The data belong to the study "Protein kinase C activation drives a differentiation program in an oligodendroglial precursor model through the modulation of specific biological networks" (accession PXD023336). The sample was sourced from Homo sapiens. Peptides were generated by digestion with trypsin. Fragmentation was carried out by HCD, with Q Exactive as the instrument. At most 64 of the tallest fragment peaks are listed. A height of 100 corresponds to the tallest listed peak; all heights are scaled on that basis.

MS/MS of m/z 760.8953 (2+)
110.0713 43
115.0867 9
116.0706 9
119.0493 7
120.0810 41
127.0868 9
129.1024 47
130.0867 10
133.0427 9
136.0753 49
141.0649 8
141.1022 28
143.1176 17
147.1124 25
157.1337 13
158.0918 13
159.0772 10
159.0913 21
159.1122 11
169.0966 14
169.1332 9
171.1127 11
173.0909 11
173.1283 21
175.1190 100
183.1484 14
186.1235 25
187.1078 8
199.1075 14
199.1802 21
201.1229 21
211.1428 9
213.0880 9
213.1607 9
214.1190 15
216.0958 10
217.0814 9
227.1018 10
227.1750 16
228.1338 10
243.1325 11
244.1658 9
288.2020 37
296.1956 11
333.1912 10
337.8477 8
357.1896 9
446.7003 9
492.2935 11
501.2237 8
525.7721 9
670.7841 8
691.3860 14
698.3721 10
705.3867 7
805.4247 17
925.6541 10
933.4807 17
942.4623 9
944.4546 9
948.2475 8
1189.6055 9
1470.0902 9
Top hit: VSSSGGLQNAQFGIR
Conf.: 0.99
Calculated mass: 1519.7743 Da
Precursor error: +1.1 ppm
Backbone bonds with an ion: 7 of 14
Protein match: N-acetylglucosamine-1-phosphodiester alpha-N-acetylglucosaminidase (NAGPA, Q9UK23)
Order not fixed by the main ion series: V1-S2, S3-L7, A10-Q11, F12-G13
Labelled peaks: 120.0810 is F immonium, 158.0918 is y1-17, 159.1122 is a2, 169.0966 is b2-18, 175.1190 is y1, 187.1078 is b2, 228.1338 is int GGL, 288.2020 is y2, 492.2935 is y4, 691.3860 is y6, 805.4247 is y7, 933.4807 is y8